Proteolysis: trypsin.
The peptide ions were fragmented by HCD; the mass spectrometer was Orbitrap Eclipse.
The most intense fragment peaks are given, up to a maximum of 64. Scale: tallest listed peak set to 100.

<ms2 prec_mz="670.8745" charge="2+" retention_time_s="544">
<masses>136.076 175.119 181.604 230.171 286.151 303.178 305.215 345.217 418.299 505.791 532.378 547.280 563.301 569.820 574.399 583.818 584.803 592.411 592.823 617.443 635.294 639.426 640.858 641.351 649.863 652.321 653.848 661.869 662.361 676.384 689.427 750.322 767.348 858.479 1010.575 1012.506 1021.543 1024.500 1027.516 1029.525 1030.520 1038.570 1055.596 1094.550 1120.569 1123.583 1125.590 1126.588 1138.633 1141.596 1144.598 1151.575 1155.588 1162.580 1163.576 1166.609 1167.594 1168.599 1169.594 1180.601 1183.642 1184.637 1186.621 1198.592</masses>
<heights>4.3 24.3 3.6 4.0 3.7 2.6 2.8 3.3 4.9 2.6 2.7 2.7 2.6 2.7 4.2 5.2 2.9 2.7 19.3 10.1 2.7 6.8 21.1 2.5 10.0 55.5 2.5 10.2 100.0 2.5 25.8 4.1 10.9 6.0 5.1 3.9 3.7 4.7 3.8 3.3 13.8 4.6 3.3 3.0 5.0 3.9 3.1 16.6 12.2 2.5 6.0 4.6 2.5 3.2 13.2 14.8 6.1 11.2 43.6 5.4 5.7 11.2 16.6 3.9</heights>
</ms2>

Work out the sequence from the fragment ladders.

Given a precursor m/z of 670.8745 and a charge of 2+, the neutral mass equals 1339.734 Da.

Stepping through the y ions from the C-terminus, beginning from water plus a proton (19.018):
y1 175.119: +156.101 = R
y2 303.178: +128.059 = Q
y4 652.321: +349.143 = a gap (could be W + Y, in either order)
y5 767.348: +115.027 = D
From the end of the y ladder to the whole peptide (MH+): 573.39 = a gap (could be L/I + R, after taking off the terminal +304.21, in either order)

With a proton (1.007) as the starting point, the b ladder from the N-terminus reads:
b1 418.299: +417.292 = L/I with the terminal +304.21
b2 574.399: +156.100 = R
b3 689.427: +115.028 = D
b5 1038.570: +349.143 = a gap (could be W + Y, in either order)
Gap from the last b ion to MH+ - H2O: 284.16 = a gap (could be Q + R, in either order)

From these steps alone: [TMTpro]-LRD[349.143]QR. Read L as L or I.

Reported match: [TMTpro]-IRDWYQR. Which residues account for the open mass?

Gap 349.143 -> WY (349.143)
Peptide mass: 1339.732 Da (calculated).

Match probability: 85%
Labelled peaks: 662.36 precursor-NH3²⁺; 652.32 y4; 689.43 b3; 175.12 y1; 767.35 y5; 661.87 precursor-H2O²⁺; 858.48 b4-NH3; 583.82 b6²⁺; 1010.58 a5; 418.30 b1; 1038.57 b5; 136.08 immonium Y; 574.40 b2; 750.32 y5-NH3; 286.15 y2-NH3; 1021.54 b5-NH3; 305.22 tag ion; 635.29 y4-NH3; 303.18 y2